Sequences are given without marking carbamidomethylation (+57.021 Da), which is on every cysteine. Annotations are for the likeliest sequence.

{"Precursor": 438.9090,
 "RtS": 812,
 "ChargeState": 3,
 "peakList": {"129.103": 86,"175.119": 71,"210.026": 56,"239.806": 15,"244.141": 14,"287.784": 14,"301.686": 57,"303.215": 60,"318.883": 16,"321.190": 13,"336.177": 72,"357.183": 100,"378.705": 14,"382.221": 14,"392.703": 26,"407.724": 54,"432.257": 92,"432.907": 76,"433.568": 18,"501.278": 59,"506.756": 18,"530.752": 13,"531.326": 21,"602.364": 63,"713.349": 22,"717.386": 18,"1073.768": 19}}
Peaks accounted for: 175.119 = y1, 244.141 = b2, 301.686 = y5 2+, 303.215 = y2, 357.183 = b6 2+, 392.703 = b7 2+, 407.724 = y7 2+, 432.257 = y3, 432.907 = parent-H2O 3+, 501.278 = b4, 506.756 = b9 2+, 531.326 = y4, 602.364 = y5, 717.386 = y6
Interpretation: SRKEPDAVEKR
How sure: very strong, 99%
Alternative assignments: none in contention
Modified residues: none
Molecular formula: C54H95N19O19
Theoretical neutral mass: 1313.7052 Da
Mass error: +0.0 ppm
Bonds covered: 8 of 10
Protein: Supervillin (SVIL, O95425)
Location: 139-149
Residues whose order the peaks leave open: S1-R2, K3-E4

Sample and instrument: Species sampled: Homo sapiens. Conditions of this sample: strain: HUVEC; material: endothelial cell lysate immunoprecipitate; treatment: VEGF; time: 60 min; extract: control IP (mouse IgG); method: nanoLC-MS/MS Q Exactive, label-free DDA. Proteolysis was carried out with trypsin. Fragmentation by HCD.